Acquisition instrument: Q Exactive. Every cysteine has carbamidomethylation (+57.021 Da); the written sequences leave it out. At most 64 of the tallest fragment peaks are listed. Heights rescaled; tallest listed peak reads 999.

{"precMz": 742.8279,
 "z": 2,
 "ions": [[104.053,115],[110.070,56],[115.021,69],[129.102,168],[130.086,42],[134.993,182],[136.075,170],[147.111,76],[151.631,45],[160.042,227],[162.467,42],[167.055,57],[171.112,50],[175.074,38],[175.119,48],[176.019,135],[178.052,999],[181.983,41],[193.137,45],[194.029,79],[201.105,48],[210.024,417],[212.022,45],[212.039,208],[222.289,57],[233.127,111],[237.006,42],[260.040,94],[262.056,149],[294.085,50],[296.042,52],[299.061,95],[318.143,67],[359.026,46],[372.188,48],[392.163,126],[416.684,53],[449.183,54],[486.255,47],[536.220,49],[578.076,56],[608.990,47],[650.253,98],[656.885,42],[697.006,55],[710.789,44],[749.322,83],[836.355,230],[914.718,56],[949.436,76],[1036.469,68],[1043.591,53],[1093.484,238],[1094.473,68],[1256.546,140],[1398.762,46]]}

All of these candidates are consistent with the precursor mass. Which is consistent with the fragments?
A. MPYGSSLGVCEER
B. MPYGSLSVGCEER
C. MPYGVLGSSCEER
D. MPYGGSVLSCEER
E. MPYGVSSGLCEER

Option B. The matched b and y ions number 9 for A, 11 for B, 6 for C, 6 for D and 6 for E.

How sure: 0.99
Marked peaks: y10 at 1093.48; y7 at 836.36; immonium Y at 136.08; y11 at 1256.55; b3 at 392.16; immonium M at 104.05; y5 at 650.25; y6 at 749.32; y8 at 949.44; y9 at 1036.47; y10 M+1 at 1094.47; int PYG at 318.14; b4 at 449.18; b5 at 536.22; y1 at 175.12; a2 at 201.11